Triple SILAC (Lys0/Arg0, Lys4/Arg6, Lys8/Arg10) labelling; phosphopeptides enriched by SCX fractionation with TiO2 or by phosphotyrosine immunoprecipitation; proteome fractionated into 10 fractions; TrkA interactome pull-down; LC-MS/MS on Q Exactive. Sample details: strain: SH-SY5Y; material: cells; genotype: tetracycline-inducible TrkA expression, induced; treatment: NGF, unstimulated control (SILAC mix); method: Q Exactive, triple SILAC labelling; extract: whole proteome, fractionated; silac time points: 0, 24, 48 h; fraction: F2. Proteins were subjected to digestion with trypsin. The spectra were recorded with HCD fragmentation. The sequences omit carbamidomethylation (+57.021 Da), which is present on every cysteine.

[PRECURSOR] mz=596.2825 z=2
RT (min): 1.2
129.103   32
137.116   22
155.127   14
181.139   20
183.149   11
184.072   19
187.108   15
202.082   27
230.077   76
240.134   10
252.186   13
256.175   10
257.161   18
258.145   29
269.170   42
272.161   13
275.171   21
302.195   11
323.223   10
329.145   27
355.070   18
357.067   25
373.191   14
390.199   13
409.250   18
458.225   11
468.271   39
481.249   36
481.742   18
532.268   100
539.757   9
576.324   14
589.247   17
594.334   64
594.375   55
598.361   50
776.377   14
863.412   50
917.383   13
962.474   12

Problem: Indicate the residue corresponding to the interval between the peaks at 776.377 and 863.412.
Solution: The interval measures 87.035 and matches serine (S), residue mass 87.032.

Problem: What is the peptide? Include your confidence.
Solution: NDVSEEKDQK
Posterior probability: 90%

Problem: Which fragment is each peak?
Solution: y1-H2O = 129.103 | a2 = 202.082 | b2 = 230.077 | y2-H2O = 257.161 | y2-NH3 = 258.145 | y2 = 275.171 | b3 = 329.145 | y3 = 390.199 | y8++ = 481.742 | y6 = 776.377 | y7 = 863.412 | b8 = 917.383 | y8 = 962.474

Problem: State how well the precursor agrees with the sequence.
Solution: Theoretical m/z 596.2780; mass error +7.5 ppm.

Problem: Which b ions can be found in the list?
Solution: b2, b3 and b8.